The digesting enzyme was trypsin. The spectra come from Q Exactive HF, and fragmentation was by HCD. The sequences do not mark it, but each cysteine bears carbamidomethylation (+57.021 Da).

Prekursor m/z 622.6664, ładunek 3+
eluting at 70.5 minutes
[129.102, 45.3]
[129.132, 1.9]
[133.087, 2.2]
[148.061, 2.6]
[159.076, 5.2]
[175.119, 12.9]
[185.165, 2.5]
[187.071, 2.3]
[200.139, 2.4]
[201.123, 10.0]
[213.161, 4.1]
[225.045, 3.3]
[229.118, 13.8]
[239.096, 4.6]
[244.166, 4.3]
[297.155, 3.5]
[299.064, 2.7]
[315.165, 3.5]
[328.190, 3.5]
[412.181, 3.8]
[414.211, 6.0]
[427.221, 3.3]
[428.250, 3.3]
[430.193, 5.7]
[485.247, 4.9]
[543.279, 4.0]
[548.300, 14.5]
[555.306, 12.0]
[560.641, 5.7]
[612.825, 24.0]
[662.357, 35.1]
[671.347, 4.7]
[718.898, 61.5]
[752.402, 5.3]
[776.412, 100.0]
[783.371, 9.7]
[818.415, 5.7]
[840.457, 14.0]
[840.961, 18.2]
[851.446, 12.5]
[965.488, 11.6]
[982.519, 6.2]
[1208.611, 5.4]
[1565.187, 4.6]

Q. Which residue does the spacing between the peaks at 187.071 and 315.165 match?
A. Gap 128.094: lysine (K), residue mass 128.095.

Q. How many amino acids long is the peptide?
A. 15 residues.

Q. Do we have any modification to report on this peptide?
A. No modifications to list.

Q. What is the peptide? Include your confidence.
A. {"DAKDLVELFFEEVRR": "near certain, 99%"}

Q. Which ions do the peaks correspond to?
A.
ion	m/z
y12++	776.41
y11++	718.90
y10++	662.36
y9++	612.83
y13++ 13C	840.96
y8++	548.30
y13++	840.46
int(DL)	229.12
y1	175.12
y7-NH3	965.49
int(DL-CO)	201.12
y7	982.52
b4	430.19
y6-NH3	818.42
y13+++	560.64
a2	159.08
y5-NH3	671.35
int(LV)	213.16
b5	543.28
b4-H2O	412.18
b3-H2O	297.16
b3	315.17
int(AKDL)	428.25
int(LV-CO)	185.17
int(AK)	200.14
b2	187.07